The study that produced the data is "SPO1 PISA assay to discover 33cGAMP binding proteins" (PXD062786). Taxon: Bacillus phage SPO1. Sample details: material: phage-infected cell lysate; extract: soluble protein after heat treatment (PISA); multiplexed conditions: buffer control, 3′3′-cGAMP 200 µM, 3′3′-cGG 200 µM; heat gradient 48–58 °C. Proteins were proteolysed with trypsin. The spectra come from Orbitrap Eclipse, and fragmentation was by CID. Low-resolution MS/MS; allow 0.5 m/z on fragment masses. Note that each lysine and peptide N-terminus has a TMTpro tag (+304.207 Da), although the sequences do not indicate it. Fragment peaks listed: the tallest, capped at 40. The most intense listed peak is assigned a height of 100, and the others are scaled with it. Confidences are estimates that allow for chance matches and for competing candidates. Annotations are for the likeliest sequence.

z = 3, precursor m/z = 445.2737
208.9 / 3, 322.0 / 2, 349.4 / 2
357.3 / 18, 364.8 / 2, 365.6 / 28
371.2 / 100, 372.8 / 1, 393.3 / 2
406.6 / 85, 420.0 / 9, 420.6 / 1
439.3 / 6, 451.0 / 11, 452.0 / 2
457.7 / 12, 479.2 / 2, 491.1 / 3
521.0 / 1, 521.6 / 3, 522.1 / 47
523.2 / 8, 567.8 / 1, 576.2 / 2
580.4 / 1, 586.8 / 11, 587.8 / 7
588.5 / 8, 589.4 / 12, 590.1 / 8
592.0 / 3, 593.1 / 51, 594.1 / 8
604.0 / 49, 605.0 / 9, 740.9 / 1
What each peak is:
365.6: y4²⁺
371.2: b4²⁺
406.6: b5²⁺
420.0: b1
439.3: precursor-H2O³⁺
451.0: y1
452.0: y1 13C
457.7: y6²⁺
491.1: b2
522.1: y2
523.2: y2 13C
593.1: y3
594.1: y3 13C
604.0: b3
605.0: b3 13C
Proposed peptide: DALHAAK, 99%
PTMs: only the fixed ones
Calculated mass: 1332.8011 Da
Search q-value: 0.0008
Observed mass: 1332.799 Da